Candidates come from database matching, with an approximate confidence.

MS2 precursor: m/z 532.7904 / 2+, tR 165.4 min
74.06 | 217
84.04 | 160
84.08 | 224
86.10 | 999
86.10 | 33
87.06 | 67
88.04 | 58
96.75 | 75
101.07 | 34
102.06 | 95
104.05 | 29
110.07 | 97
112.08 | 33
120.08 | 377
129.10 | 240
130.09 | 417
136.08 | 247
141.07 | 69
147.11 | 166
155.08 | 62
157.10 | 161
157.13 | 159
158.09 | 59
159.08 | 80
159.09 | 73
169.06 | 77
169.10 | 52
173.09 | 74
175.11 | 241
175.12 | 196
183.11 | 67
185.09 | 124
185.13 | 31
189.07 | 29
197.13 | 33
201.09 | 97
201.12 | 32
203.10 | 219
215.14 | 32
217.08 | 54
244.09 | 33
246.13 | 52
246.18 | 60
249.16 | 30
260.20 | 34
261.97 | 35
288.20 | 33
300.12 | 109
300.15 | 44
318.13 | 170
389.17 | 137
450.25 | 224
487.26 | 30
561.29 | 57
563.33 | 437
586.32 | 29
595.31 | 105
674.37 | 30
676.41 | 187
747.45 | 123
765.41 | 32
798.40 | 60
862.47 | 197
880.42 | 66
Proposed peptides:
1. TTDAIIGFAR [almost certain]
Modifications: none
Elemental formula: C47H77N13O15
Mass error: +0.0 ppm
Intensity explained: 55%
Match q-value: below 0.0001
From protein: Thioredoxin domain-containing protein (TRIADDRAFT_63562, B3RIS1)
Residues: 109-118
Fragment assignments: [(86.10, "imm L/I"), (563.33, "y5"), (120.08, "imm F"), (175.11, "a2"), (450.25, "y4"), (203.10, "b2"), (74.06, "a1"), (862.47, "y8"), (175.12, "y1"), (676.41, "y6"), (318.13, "b3"), (157.13, "int(AI-CO)"), (389.17, "b4"), (185.09, "b2-H2O"), (747.45, "y7"), (300.12, "b3-H2O"), (158.09, "y1-NH3"), (88.04, "imm D"), (217.08, "int(TD)"), (185.13, "int(AI)")]

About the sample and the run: The sample analysed here came from Trichoplax sp. H2. Metaproteomics of whole Trichoplax H2 animals hosting two intracellular bacterial symbionts. Pooled samples of 10 or 30 individuals were analysed to characterise symbiont physiology. No experimental contrast between conditions is designed. The proteins were cleaved with trypsin. Mass spectrometer: Q Exactive. Fragmentation method: HCD.